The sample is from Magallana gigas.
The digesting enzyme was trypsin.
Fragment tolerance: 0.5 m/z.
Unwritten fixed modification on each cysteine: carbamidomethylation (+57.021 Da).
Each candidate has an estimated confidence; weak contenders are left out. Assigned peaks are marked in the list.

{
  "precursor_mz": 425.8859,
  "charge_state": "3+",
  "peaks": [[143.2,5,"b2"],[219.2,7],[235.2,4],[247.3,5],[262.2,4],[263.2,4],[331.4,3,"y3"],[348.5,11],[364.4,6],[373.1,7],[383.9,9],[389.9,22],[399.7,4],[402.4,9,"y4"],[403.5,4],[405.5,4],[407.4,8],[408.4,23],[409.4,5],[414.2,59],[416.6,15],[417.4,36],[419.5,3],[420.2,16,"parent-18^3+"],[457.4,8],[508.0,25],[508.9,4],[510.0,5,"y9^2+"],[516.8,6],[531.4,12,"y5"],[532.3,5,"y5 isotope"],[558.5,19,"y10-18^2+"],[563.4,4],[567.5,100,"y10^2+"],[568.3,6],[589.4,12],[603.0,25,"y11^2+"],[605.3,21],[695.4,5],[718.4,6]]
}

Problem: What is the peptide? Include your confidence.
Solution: AADKETEEAALK
Confidence: confident, 99%